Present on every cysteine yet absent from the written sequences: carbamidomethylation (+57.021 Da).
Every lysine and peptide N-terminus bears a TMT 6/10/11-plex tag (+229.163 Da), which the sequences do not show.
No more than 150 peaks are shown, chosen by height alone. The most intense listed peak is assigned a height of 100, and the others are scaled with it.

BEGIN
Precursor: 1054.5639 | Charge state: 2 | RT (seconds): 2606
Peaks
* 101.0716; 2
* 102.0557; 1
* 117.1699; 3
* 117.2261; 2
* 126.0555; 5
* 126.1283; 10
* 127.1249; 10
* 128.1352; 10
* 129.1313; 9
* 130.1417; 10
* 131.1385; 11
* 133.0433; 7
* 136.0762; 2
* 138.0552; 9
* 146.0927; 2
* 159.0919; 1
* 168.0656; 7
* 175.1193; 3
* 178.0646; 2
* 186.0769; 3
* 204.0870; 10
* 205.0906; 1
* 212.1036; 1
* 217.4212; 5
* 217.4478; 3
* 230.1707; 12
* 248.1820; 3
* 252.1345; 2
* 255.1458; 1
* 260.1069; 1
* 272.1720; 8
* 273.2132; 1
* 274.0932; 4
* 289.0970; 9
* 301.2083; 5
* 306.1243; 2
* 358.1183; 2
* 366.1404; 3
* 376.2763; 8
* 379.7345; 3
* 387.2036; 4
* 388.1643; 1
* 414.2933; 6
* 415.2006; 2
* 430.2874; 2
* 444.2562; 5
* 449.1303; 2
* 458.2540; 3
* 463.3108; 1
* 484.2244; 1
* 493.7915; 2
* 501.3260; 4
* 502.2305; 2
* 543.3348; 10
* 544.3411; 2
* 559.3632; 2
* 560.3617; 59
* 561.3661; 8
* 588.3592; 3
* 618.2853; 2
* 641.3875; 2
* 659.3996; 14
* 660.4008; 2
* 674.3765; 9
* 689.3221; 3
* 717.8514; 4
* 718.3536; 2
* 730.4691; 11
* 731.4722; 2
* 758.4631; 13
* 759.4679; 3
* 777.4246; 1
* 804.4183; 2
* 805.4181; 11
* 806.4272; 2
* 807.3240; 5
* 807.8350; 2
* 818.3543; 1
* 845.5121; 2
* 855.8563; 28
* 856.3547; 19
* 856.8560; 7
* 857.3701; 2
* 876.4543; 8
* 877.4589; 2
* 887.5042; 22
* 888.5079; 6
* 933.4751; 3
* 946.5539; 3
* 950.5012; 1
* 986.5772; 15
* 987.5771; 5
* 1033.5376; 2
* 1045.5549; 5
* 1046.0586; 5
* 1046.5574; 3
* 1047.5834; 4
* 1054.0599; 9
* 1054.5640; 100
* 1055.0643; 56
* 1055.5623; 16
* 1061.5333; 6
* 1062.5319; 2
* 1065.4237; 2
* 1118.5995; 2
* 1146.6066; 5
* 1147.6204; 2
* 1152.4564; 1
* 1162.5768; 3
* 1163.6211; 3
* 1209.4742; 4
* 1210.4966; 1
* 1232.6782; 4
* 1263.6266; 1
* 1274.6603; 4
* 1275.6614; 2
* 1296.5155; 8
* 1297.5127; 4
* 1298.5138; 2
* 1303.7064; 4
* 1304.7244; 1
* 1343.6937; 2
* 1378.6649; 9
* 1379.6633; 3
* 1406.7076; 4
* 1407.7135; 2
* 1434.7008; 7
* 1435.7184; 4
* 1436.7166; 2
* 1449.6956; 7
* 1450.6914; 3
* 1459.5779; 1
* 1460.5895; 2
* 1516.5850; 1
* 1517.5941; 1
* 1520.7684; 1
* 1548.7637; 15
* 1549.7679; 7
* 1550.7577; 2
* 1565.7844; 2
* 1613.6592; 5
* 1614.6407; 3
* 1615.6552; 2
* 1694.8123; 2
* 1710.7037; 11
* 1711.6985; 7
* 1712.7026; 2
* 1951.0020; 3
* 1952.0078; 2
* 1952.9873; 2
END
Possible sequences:
1. ALEMMAGQTTDAVPSK (prob. 99%)
Chemical formula: C84[13C]8H156N20[15N]2O29S2
Calculated mass: 2107.1059 Da
Precursor mass error: +3.5 ppm
Intensity explained: 54%
Taxon: Rattus norvegicus
Residues the ladder does not order: none
Annotated peaks:
101.0716	imm. Q
102.0557	imm. E
126.1283	reporter ion
127.1249	reporter ion
128.1352	reporter ion
129.1313	reporter ion
130.1417	reporter ion
131.1385	reporter ion
230.1707	tag ion
260.1069	int(MAG)
273.2132	a1
301.2083	b1
376.2763	y1
388.1643	int(MAGQ)
414.2933	b2
463.3108	y2
543.3348	b3
544.3411	b3 iso1
560.3617	y3
561.3661	y3 iso1
674.3765	b4
730.4691	y5
731.4722	y5 iso1
777.4246	a5
805.4181	b5
806.4272	b5 iso1
876.4543	b6
877.4589	b6 iso1
933.4751	b7
1033.5376	a8
1045.5549	prec-H2O^2
1046.0586	prec-H2O^2 iso1
1046.5574	prec-H2O^2 iso2
1047.5834	y8
1054.5640	prec^2
1055.0643	prec^2 iso1
1055.5623	prec^2 iso2
1061.5333	b8
1062.5319	b8 iso1
1162.5768	b9
1232.6782	y10
1263.6266	b10
1303.7064	y11
1378.6649	b11
1379.6633	b11 iso1
1449.6956	b12
1450.6914	b12 iso1
1520.7684	a13
1548.7637	b13
1549.7679	b13 iso1
1565.7844	y13

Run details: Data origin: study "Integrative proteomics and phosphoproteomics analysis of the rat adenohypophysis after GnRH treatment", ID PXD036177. Source organism: Rattus norvegicus. Sample conditions: material: adenohypophysis; multiplexed conditions: negative control and GnRH (gonadorelin) treated. Proteins were digested with trypsin. The fragmentation method was HCD, and the measurements were made on Q Exactive HF.